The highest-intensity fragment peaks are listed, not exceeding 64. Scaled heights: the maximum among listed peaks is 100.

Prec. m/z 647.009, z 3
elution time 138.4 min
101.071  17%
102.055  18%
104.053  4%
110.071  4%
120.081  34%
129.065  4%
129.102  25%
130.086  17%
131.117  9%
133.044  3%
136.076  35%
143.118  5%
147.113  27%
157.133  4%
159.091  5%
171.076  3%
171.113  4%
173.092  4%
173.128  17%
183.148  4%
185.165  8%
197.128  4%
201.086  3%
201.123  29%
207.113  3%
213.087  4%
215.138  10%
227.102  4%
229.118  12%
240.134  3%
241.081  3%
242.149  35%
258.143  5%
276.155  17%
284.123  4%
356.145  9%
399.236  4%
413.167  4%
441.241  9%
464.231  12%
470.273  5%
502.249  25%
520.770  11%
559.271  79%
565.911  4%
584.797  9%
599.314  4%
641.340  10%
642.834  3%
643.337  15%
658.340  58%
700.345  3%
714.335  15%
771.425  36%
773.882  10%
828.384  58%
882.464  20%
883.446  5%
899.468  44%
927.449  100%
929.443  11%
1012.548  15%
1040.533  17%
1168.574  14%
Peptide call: RELAEN(deam)GGVLQLVGPEEK
Match confidence: confident, 99%
Calculated mass: 1938.0058 Da; Explained intensity: 74%; Backbone bonds with an ion: 13 of 17; Protein's organism: Homo sapiens; Order taken from the database: R1-L3, P15-E16
What each peak is: 101.071: immonium Q; 102.055: immonium E; 129.102: y1-H2O; 130.086: y1-NH3; 147.113: y1; 173.092: int. AE-CO; 201.086: int. AE; 227.102: int. PE; 242.149: int. LQ; 258.143: y2-H2O; 276.155: y2; 284.123: int. GPE; 356.145: int. PEE; 399.236: b3; 413.167: int. GPEE; 441.241: y8-H2O^2+; 464.231: b9^2+; 470.273: b4; 502.249: y4; 520.770: b10^2+; 559.271: y5; 584.797: b11^2+; 599.314: b5; 641.340: b12^2+; 658.340: y6; 714.335: b6; 771.425: y7; 828.384: b8; 882.464: y8-NH3; 883.446: y17-NH3^2+; 899.468: y8; 927.449: b9; 1012.548: y9; 1040.533: b10; 1168.574: b11

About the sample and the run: Taxon: Homo sapiens. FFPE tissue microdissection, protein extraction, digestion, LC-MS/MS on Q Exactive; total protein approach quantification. Sample conditions: material: colorectal tissue, microdissected cells (FFPE); clinical group: normal mucosa. enzyme=trypsin. Fragmentation by HCD.